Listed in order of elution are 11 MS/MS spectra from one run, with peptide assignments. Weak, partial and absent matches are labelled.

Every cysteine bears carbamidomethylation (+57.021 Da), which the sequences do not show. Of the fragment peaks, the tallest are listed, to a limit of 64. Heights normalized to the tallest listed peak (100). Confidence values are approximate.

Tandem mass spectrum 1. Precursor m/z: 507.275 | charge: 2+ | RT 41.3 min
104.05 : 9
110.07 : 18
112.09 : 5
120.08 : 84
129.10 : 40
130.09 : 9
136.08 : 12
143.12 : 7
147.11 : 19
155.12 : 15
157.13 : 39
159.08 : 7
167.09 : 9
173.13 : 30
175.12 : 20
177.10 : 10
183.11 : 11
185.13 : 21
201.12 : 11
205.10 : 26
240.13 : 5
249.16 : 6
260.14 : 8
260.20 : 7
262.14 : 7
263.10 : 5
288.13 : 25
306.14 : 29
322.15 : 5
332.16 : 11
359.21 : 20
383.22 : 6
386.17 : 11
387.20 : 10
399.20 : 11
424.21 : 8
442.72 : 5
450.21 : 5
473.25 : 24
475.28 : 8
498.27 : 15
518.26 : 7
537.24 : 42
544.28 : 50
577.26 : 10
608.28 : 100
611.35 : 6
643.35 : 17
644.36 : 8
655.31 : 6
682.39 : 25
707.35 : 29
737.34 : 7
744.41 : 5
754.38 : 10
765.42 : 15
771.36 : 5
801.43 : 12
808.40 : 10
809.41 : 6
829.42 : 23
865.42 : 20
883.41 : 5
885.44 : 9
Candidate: ALM[+15.9949]AIVHDK [high]
Explained intensity: 25%
Residues the ladder does not order: A1-L2, H7-D8
Assignments: M immonium (104.05) | H immonium (110.07) | y1-H2O (129.10) | y1-NH3 (130.09) | y1 (147.11) | a2 (157.13) | b2 (185.13) | b3 (332.16) | y3 (399.20) | precursor-CH4SO++ (475.28) | y4 (498.27) | y5 (611.35) | y6 (682.39) | y7-CH4SO (765.42) | y7 (829.42)
Probably mixed in: FGTVASQM[+15.9949]R, charge 2, m/z 506.75; its peaks: y1 (175.12) | b2 (205.10) | b3 (306.14) | y2 (322.15) | y3 (450.21) | y4 (537.24) | y5 (608.28) | y6 (707.35) | y7 (808.40) | y8 (865.42)

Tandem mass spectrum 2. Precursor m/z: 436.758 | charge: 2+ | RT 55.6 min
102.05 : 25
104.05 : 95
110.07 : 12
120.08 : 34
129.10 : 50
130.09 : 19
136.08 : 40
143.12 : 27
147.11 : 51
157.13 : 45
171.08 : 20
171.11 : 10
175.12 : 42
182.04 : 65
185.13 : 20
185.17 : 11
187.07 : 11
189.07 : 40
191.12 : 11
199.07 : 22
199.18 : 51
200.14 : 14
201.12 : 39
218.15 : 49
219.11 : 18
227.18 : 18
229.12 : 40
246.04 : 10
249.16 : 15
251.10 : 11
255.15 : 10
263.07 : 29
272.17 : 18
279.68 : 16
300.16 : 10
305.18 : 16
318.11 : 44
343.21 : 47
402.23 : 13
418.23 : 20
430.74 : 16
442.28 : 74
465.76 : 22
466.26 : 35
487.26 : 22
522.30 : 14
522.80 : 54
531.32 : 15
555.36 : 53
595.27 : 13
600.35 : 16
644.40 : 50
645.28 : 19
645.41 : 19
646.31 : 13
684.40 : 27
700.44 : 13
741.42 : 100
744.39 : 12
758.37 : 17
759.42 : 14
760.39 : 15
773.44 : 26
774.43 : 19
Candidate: VELIAAEK [medium] or VELIAEAK [very low]
Assignments (first sequence): E immonium (102.05) | y1-H2O (129.10) | y1-NH3 (130.09) | y1 (147.11) | a2 (201.12) | b2 (229.12) | y4 (418.23) | y5 (531.32) | y6 (644.40) | y7 (773.44)
Probably mixed in: MGELVAPR, charge 2, m/z 436.74; its peaks: y1 (175.12) | b2 (189.07) | y2 (272.17) | b3 (318.11) | y3 (343.21) | y4 (442.28) | y5 (555.36) | y6 (684.40) | y7 (741.42)

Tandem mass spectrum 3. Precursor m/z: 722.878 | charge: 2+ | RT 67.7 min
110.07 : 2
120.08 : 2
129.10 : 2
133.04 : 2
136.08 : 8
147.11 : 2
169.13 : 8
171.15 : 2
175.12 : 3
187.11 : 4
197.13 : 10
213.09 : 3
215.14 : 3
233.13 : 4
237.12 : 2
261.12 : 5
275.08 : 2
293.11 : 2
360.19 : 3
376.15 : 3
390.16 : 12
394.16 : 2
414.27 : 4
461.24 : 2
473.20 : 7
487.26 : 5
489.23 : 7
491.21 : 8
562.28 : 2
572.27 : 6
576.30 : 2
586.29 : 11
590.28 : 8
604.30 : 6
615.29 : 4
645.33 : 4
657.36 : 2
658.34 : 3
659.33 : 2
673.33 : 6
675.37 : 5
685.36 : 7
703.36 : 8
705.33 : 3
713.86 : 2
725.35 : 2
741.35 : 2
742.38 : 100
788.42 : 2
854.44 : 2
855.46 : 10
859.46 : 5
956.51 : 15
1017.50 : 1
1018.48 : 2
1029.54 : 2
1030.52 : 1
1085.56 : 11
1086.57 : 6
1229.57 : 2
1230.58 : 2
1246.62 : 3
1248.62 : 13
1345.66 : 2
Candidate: VPYETIPGTPQSR [high]
Explained intensity: 76%
Residues the ladder does not order: G8-T9, P10-S12
Assignments: Y immonium (136.08) | a2 (169.13) | y1 (175.12) | b2 (197.13) | int TI (215.14) | int PY-CO (233.13) | int PY (261.12) | int YE (293.11) | b3 (360.19) | int YET-H2O (376.15) | int PYE (390.16) | int YET (394.16) | a4 (461.24) | y4 (487.26) | b4 (489.23) | int PYET (491.21) | b5-H2O (572.27) | b5 (590.28) | int PYETI (604.30) | y6 (645.33) | y12++ (673.33) | a6 (675.37) | b6-H2O (685.36) | b6 (703.36) | precursor-H2O++ (713.86) | y7-NH3 (725.35) | y7 (742.38) | y8 (855.46) | y9 (956.51) | y10 (1085.56) | y11 (1248.62) | y12 (1345.66)

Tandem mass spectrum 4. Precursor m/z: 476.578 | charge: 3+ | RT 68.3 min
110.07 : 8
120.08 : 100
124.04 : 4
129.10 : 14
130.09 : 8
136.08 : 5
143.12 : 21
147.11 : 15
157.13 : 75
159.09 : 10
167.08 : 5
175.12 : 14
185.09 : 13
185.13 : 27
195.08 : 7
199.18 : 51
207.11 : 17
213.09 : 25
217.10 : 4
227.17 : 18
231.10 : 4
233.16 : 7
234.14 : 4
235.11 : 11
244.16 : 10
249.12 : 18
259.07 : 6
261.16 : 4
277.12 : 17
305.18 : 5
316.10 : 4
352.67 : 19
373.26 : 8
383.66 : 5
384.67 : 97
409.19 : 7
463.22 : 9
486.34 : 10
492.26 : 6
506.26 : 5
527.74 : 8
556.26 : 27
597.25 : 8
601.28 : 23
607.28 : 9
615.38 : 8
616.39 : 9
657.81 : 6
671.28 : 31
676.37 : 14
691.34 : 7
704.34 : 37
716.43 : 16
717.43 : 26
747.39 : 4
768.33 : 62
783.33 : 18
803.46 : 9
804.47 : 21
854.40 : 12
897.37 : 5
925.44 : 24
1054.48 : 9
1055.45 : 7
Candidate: LLFEAYDRDASK [high]
Explained intensity: 29%
Residues the ladder does not order: D7-D9
Assignments: F immonium (120.08) | y1-H2O (129.10) | y1-NH3 (130.09) | Y immonium (136.08) | y1 (147.11) | a2 (199.18) | b2 (227.17) | y2 (234.14) | y3 (305.18) | y8++ (463.22) | y9++ (527.74) | y10++ (601.28) | y11++ (657.81) | y6 (691.34) | y7 (854.40) | y8 (925.44) | y9 (1054.48)
Probably mixed in: FSTEIVVR, charge 2, m/z 475.77; its peaks: y1 (175.12) | b2 (235.11) | y3 (373.26) | y4 (486.34) | y5 (615.38) | y6 (716.43) | y7 (803.46)

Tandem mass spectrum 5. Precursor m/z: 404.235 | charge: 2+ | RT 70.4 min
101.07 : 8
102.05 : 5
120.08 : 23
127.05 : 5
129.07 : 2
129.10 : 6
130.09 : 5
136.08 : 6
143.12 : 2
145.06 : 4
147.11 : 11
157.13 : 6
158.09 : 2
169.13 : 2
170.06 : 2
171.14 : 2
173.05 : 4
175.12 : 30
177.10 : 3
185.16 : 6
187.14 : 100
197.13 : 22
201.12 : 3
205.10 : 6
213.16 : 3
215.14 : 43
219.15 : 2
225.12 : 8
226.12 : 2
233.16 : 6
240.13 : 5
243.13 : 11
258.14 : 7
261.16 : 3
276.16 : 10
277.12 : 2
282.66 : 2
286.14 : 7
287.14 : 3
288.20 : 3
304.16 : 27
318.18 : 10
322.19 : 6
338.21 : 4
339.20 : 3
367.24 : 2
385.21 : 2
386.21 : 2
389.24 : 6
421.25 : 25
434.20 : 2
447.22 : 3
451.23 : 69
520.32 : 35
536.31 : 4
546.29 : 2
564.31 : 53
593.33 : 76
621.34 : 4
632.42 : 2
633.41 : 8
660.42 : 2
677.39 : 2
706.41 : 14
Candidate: TLGFLEK [medium] or TLGFIEK [very low]
Assignments (first sequence): E immonium (102.05) | F immonium (120.08) | y1-H2O (129.10) | y1-NH3 (130.09) | y1 (147.11) | int GF-CO (177.10) | a2 (187.14) | b2-H2O (197.13) | int GF (205.10) | b2 (215.14) | int LE-H2O (225.12) | int FL-CO (233.16) | int LE (243.13) | y2-H2O (258.14) | int FL (261.16) | y2 (276.16) | int LGF (318.18) | y3 (389.24) | int GFLE (447.22) | y4 (536.31) | y5 (593.33) | y6 (706.41)

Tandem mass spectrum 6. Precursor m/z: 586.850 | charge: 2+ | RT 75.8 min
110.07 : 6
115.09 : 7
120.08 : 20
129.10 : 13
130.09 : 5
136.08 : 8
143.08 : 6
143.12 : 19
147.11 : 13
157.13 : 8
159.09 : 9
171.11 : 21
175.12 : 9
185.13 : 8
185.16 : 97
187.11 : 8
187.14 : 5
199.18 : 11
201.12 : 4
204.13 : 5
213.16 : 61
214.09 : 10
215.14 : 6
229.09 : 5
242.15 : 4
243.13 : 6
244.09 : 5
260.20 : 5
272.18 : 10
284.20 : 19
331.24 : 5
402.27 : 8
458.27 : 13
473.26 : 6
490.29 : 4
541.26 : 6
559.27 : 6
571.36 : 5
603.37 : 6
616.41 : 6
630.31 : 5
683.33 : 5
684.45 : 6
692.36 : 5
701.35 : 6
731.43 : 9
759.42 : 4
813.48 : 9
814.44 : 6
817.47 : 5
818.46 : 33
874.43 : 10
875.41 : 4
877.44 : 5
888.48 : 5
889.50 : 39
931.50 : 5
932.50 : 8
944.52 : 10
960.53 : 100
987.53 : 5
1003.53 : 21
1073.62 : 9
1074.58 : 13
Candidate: VLAASDTIAAIK [high]
Explained intensity: 57%
Residues the ladder does not order: T7-I8
Assignments: int AA-CO (115.09) | y1-H2O (129.10) | y1-NH3 (130.09) | int AA (143.08) | y1 (147.11) | int LA-CO (157.13) | int LA (185.13) | a2 (185.16) | int TI-CO (187.14) | b2 (213.16) | int TI (215.14) | y2 (260.20) | b3 (284.20) | y3 (331.24) | y4 (402.27) | y6 (616.41) | y7 (731.43) | y8 (818.46) | y9 (889.50) | y10 (960.53) | y11 (1073.62)

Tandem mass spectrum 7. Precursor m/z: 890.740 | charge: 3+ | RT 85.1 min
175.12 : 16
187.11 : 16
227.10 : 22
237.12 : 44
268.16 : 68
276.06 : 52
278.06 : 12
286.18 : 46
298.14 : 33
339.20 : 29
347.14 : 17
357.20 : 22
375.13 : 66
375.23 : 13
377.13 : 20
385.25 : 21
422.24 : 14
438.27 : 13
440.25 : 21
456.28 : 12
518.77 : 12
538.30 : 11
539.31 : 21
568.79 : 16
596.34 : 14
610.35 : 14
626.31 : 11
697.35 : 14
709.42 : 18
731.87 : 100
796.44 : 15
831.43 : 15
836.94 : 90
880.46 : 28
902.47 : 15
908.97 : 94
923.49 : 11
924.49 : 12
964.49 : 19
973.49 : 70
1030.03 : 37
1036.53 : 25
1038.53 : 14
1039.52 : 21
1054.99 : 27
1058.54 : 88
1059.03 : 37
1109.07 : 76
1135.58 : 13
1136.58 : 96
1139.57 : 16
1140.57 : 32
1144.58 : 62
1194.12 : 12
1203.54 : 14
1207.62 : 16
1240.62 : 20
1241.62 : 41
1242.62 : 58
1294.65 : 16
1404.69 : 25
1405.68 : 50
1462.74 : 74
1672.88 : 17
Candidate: TYPEAPSVTGTDGGADDPEIAGHWAR [low]
Assignments: y1 (175.12) | a2 (237.12) | y9++ (518.77) | y5 (626.31) | y6 (697.35) | y9 (1036.53) | y21++ (1054.99) | y24++ (1203.54)
Probably mixed in: VSVVATGLEGSPLPASAPHAAEQVQTR, charge 3, m/z 891.47; its peaks: b2 (187.11) | b3 (286.18) | b4 (385.25) | b5 (456.28) | y7 (831.43) | y8 (902.47) | y9 (1039.52) | y10 (1136.58) | y11 (1207.62) | y12 (1294.65) | y14 (1462.74) | y16 (1672.88)

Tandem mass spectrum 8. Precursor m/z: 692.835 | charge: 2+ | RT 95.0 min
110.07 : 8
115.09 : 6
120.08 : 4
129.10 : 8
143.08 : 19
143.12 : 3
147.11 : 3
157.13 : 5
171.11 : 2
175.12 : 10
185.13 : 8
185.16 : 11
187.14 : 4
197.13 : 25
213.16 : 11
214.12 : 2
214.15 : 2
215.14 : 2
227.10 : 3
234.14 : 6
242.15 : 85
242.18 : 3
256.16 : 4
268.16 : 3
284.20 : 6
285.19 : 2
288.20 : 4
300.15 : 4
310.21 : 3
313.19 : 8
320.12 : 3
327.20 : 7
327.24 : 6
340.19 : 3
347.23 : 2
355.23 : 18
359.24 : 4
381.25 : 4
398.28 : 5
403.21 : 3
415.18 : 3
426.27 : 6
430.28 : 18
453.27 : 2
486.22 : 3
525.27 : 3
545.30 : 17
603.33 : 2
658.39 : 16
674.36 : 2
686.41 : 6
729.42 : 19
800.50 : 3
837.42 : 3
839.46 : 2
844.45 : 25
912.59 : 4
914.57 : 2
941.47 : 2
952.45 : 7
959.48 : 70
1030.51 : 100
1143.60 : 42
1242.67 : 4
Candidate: FDGIDYATVPMR [fairly high]
Explained intensity: 5%
Residues the ladder does not order: F1-G3, T8-V9, P10-M11
Assignments: F immonium (120.08) | y1 (175.12) | b3 (320.12) | y3 (403.21) | y5 (603.33) | y6 (674.36) | y7 (837.42) | y8 (952.45)
Probably mixed in: AAVLADDALDAAIR, charge 2, m/z 692.87; its peaks: b2 (143.08) | b3 (242.15) | y2 (288.20) | b4 (355.23) | y3 (359.24) | b5 (426.27) | y4 (430.28) | y5 (545.30) | y6 (658.39) | y7 (729.42) | y8 (844.45) | y9 (959.48) | y10 (1030.51) | y11 (1143.60) | y12 (1242.67)

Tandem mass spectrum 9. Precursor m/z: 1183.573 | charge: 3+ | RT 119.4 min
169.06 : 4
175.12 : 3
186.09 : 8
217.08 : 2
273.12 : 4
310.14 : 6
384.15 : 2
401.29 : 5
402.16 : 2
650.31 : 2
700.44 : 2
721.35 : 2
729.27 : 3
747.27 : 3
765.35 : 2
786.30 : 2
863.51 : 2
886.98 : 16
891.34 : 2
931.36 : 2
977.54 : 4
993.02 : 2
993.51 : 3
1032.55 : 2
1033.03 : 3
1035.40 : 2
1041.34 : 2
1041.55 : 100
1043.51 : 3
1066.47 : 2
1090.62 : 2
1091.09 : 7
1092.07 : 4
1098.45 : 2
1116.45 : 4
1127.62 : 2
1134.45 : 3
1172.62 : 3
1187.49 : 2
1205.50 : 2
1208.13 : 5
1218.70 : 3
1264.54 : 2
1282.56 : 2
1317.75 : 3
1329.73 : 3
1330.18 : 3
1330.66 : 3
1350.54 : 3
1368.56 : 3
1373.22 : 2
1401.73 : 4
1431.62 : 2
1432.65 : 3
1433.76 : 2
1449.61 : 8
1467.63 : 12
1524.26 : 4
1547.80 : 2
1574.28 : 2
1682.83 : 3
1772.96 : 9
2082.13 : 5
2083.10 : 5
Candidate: GQSETDEGSGSVAYVPPDPKDDVQLNYALDLLR [high]
Explained intensity: 82%
Residues the ladder does not order: G1-Q2, T5-E7, G10-S11, P17-D18, P19-K20, A28-D30
Assignments: b2-NH3 (169.06) | y1 (175.12) | b2 (186.09) | int SE (217.08) | b3 (273.12) | int PPD (310.14) | b4-H2O (384.15) | y3 (401.29) | b4 (402.16) | int PPDPKD (650.31) | y6 (700.44) | b7-H2O (729.27) | b7 (747.27) | b8-H2O (786.30) | y7 (863.51) | y15++ (886.98) | b9 (891.34) | y8 (977.54) | y17++ (993.02) | y17++ 13C (993.51) | y18-H2O++ (1032.55) | y18-NH3++ (1033.03) | b11 (1035.40) | y18++ (1041.55) | y9 (1090.62) | y19++ (1091.09) | b12-H2O (1116.45) | b12 (1134.45) | y20++ (1172.62) | b13-H2O (1187.49) | b13 (1205.50) | y21++ (1208.13) | y10 (1218.70) | y11 (1317.75) | b14-H2O (1350.54) | b14 (1368.56) | y25++ (1373.22) | y26++ (1401.73) | b15-H2O (1449.61) | b15 (1467.63) | y13 (1547.80) | y29++ (1574.28) | y15 (1772.96)

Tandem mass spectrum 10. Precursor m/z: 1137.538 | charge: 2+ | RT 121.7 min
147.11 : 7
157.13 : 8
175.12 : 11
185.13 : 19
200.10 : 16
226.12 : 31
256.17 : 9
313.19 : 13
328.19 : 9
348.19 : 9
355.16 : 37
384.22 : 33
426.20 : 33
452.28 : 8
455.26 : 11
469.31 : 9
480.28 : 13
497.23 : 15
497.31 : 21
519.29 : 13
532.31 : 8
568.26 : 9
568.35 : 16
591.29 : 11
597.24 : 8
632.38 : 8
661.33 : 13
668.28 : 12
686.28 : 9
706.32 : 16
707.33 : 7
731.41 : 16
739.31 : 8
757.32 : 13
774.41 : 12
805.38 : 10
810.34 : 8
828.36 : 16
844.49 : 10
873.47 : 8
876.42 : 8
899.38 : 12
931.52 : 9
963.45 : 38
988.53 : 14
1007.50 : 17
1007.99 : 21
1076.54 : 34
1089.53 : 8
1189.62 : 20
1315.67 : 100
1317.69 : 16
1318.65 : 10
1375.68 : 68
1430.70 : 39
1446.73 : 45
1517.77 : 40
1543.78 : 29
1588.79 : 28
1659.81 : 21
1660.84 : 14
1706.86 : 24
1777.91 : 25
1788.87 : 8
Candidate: EMPQEAAAAGEIISAVDADMVR [high]
Explained intensity: 48%
Residues the ladder does not order: E1-M2, P3-Q4, A18-V21
Assignments: y1 (175.12) | int AAG (200.10) | int PQE (355.16) | int PQEA (426.20) | int PQEAA (497.23) | y5 (591.29) | b5-H2O (597.24) | b6-H2O (668.28) | b6 (686.28) | y6 (706.32) | b7-H2O (739.31) | b7 (757.32) | y7 (805.38) | b8-H2O (810.34) | b8 (828.36) | y8 (876.42) | b9 (899.38) | y9 (963.45) | y20++ (1007.50) | y10 (1076.54) | y11 (1189.62) | y12 (1318.65) | y13 (1375.68) | y14 (1446.73) | y15 (1517.77) | y16 (1588.79) | y17 (1659.81) | y18 (1788.87)

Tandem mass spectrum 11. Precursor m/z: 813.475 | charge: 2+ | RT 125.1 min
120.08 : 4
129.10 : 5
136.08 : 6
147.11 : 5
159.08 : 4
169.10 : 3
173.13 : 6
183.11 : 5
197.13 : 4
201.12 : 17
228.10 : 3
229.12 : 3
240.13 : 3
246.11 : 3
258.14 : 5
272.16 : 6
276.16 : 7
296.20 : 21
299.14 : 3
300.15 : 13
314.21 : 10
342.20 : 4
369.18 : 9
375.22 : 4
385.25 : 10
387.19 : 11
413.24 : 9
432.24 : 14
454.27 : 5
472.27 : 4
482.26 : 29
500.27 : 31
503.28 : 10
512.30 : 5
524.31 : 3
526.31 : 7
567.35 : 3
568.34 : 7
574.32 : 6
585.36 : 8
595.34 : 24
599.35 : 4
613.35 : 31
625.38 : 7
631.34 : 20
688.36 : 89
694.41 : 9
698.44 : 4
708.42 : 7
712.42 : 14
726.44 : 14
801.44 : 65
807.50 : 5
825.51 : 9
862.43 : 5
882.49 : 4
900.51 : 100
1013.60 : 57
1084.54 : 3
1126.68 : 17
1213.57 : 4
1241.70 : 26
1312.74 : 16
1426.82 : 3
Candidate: ISLADLIVLGGAAGVEK [high]
Explained intensity: 86%
Residues the ladder does not order: I1-S2
Assignments: y1-H2O (129.10) | y1 (147.11) | a2 (173.13) | b2-H2O (183.11) | b2 (201.12) | int DL (229.12) | y2-H2O (258.14) | int SLA (272.16) | y2 (276.16) | b3-H2O (296.20) | int LAD (300.15) | b3 (314.21) | int DLI (342.20) | y3 (375.22) | b4 (385.25) | int SLAD (387.19) | int LADL (413.24) | y4 (432.24) | a5 (472.27) | b5-H2O (482.26) | b5 (500.27) | y5 (503.28) | y6 (574.32) | a6 (585.36) | b6-H2O (595.34) | b6 (613.35) | y7 (631.34) | y8 (688.36) | a7 (698.44) | b7-H2O (708.42) | b7 (726.44) | y9 (801.44) | b8-H2O (807.50) | b8 (825.51) | y10-H2O (882.49) | y10 (900.51) | y11 (1013.60) | y12 (1126.68) | y13 (1241.70) | y14 (1312.74)

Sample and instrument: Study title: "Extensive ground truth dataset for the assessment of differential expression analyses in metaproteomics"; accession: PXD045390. The protease used was trypsin. Run on Orbitrap Exploris 480, fragmented with HCD.